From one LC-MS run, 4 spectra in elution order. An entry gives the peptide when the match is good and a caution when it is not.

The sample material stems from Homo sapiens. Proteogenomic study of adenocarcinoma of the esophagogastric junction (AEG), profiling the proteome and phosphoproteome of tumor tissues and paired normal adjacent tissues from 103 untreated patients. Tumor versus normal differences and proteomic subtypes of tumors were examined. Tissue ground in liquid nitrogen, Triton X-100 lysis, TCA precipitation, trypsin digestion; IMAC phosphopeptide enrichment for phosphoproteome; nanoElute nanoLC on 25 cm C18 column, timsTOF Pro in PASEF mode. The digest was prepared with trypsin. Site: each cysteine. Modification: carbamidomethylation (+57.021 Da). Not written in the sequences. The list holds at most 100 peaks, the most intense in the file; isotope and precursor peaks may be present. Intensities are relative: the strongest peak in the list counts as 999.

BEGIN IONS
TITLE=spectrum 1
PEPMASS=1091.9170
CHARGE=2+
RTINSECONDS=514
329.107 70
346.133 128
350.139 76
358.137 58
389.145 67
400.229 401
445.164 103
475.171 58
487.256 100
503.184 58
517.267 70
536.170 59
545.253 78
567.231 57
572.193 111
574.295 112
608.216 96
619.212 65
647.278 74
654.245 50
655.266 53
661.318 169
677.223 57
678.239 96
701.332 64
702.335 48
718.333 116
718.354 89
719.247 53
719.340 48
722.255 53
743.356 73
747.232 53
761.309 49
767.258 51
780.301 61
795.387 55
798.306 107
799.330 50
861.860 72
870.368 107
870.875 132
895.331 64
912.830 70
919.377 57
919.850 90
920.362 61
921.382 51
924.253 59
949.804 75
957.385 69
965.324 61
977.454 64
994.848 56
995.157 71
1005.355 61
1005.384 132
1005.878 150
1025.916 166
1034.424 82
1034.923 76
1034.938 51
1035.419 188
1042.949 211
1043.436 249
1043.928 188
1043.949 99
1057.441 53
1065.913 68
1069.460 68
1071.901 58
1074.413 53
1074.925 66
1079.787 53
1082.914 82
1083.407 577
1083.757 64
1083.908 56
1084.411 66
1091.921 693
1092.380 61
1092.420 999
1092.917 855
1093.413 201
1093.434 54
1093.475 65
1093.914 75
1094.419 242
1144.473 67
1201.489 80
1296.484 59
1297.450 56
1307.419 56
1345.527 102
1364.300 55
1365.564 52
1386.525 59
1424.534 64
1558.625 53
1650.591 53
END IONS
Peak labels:
- 400.229: y4
- 487.256: y5 +S
- 574.295: y6 +S
- 661.318: y7 +S
- 718.354: y8 +G
- 977.454: y11 +TSA
- 1144.473: y12 +S[Phospho]
- 1201.489: y13 +G
- 1345.527: y15 +GS
- 919.377: y21++
- 346.133: b4
- 895.331: b11
- 1307.419: b15
- 701.332: y8-NH3
- 1558.625: y18-H2O
- 780.301: y18-NH3++
- 870.368: y21-H3PO4++
- 329.107: b4-NH3
- 677.223: b8-NH3
- 965.324: b12-NH3
- 1296.484: b16-H3PO4
- 1424.534: b18-H3PO4
- 1042.949: precursor-H3PO4++
- 1082.914: precursor-H2O++
- 1083.407: precursor-NH3++
- 1091.921: precursor++
- 702.335: y8-NH3 M+1
- 870.875: y21-H3PO4++ M+1
- 1083.908: precursor-NH3++ M+1
- 1084.411: precursor-NH3++ M+2
- 1092.420: precursor++ M+1
- 1092.917: precursor++ M+2
- 1093.413: precursor++ M+3
Proposed peptide: SSGNSSSSGSGSGS[Phospho]TSAGSSSPGAR (0.55); alternatively SSGNSSSSGSGSGSTS[Phospho]AGSSSPGAR (0.20); alternatively SSGNSSSSGSGSGST[Phospho]SAGSSSPGAR (0.05)
The doubt is over which residue is modified.
Protein match: Aspartyl/asparaginyl beta-hydroxylase (ASPH, Q12797)
Taxon: Homo sapiens
Neutral mass: 2181.819 Da

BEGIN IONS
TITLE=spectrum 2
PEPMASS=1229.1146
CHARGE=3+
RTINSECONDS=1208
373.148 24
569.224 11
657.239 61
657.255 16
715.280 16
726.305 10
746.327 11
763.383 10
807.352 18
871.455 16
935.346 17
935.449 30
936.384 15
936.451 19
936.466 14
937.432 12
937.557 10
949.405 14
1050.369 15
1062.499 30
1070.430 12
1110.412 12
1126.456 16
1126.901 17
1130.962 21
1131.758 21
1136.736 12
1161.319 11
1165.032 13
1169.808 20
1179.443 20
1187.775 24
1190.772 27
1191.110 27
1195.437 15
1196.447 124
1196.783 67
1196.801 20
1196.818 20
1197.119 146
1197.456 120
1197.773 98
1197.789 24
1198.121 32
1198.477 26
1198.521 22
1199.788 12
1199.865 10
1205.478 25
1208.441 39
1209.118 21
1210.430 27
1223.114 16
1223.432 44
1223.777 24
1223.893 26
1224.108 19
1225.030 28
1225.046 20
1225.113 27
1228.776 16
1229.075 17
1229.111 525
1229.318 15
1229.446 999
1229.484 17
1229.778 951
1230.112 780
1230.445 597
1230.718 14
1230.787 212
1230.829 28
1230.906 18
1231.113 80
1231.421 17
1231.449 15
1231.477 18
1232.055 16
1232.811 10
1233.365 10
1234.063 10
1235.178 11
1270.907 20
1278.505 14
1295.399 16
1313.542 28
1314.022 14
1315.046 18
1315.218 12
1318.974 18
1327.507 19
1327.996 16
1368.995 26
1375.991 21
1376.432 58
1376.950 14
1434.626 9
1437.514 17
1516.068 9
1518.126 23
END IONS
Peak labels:
- 935.346: y7
- 1050.369: y8 +D
- 1179.443: y9 +E
- 1437.514: y11 +EE
- 807.352: b7
- 935.449: b8 +K
- 1375.991: b23++
- 871.455: b8-CH4SO
- 1196.447: precursor-H3PO4+++
- 1223.114: precursor-H2O+++
- 1223.432: precursor-NH3+++
- 1229.111: precursor+++
- 936.451: b8 M+1
- 1196.783: precursor-H3PO4+++ M+1
- 1197.119: precursor-H3PO4+++ M+2
- 1197.456: precursor-H3PO4+++ M+3
- 1223.777: precursor-NH3+++ M+1
- 1224.108: precursor-NH3+++ M+2
- 1229.446: precursor+++ M+1
- 1229.778: precursor+++ M+2
- 1230.112: precursor+++ M+3
Proposed peptide: M[Oxidation]HNLHGTKPPPS[Phospho]EGS[Phospho]DEEEEEEDEEDEEER (0.60)
Neutral mass: 3684.322 Da

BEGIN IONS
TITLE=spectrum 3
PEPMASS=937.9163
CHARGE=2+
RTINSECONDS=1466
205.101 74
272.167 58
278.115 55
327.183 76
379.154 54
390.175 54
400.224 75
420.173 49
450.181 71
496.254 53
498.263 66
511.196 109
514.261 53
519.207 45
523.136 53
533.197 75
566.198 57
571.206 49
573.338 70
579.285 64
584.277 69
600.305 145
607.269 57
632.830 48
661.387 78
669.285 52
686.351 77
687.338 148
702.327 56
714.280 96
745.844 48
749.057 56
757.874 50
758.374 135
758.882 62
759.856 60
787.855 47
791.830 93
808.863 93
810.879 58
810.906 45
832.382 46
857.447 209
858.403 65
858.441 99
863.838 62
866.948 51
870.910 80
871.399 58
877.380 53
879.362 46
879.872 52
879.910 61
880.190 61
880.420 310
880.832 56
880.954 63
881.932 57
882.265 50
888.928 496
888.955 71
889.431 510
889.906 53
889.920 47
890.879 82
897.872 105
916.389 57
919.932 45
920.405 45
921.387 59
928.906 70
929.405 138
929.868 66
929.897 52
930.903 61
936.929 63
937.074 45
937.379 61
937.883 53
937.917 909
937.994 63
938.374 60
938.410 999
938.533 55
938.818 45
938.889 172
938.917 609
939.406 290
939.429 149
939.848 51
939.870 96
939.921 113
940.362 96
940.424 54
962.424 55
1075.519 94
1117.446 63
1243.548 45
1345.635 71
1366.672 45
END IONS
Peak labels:
- 272.167: y2 +PR
- 400.224: y3 +Q
- 600.305: y5 +AE
- 687.338: y6 +S
- 758.374: y7 +A
- 857.447: y8 +V
- 1075.519: y10 +SM
- 511.196: b4
- 1117.446: b10
- 514.261: b5-H3PO4
- 702.327: b7-H3PO4
- 920.405: b9-H3PO4
- 888.928: precursor-H3PO4++
- 928.906: precursor-H2O++
- 929.405: precursor-NH3++
- 937.917: precursor++
- 889.431: precursor-H3PO4++ M+1
- 938.410: precursor++ M+1
Proposed peptide: NKTS[Phospho]TTSSMVASAEQPR (0.40); alternatively NKTSTTS[Phospho]SMVASAEQPR (0.30); alternatively NKTST[Phospho]TSSMVASAEQPR (0.15); alternatively NKT[Phospho]STTSSMVASAEQPR (0.05)
The doubt is over which residue is modified.
Neutral mass: 1873.818 Da

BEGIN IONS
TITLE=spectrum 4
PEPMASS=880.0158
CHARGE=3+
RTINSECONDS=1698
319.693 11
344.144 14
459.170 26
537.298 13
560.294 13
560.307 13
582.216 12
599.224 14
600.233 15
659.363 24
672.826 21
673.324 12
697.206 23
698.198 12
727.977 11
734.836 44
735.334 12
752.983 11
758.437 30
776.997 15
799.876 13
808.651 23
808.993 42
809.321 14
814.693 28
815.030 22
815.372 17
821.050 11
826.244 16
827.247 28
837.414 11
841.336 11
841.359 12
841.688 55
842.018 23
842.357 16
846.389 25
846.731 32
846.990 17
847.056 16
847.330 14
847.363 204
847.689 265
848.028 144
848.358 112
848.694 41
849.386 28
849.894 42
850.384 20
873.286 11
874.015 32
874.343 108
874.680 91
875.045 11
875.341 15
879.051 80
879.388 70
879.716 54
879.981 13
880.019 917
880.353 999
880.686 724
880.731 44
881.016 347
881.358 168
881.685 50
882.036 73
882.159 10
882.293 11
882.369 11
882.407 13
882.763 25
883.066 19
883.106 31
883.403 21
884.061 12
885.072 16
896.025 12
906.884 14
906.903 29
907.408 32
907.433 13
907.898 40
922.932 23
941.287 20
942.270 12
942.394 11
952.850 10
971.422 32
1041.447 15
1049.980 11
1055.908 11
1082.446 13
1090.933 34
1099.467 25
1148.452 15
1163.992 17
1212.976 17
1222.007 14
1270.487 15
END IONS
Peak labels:
- 560.307: y5
- 659.363: y6 +V
- 758.437: y7 +V
- 734.836: y13++
- 849.386: y15++ +TQ
- 906.903: y16++ +D
- 971.422: y17++ +E
- 808.651: y21+++
- 846.990: y22+++ +D
- 344.144: b3 +VDE
- 459.170: b4 +D
- 697.206: b6 +S[Phospho]A
- 826.244: b7 +E
- 1041.447: y19-H3PO4++
- 599.224: b6-H3PO4
- 847.363: precursor-H3PO4+++
- 874.015: precursor-H2O+++
- 874.343: precursor-NH3+++
- 880.019: precursor+++
- 735.334: y13++ M+1
- 808.993: y21+++ M+1
- 809.321: y21+++ M+2
- 847.330: y22+++ M+1
- 849.894: y15++ M+1
- 874.680: precursor-NH3+++ M+1
- 880.353: precursor+++ M+1
- 880.686: precursor+++ M+2
- 881.016: precursor+++ M+3
- 907.408: y16++ M+1
Proposed peptide: VDEDS[Phospho]AEDTQS[Phospho]NDGKEVVEVGQK (0.95); alternatively VDEDS[Phospho]AEDT[Phospho]QSNDGKEVVEVGQK (0.05)
The doubt is over which residue is modified.
Precursor mass error: -4.3 ppm
Protein match: STE20-like serine/threonine-protein kinase (SLK, Q9H2G2)
Taxon: Homo sapiens
Neutral mass: 2637.026 Da
Order not shown by the fragments: S5-A6, T9-Q10, S11-E16, E19-K23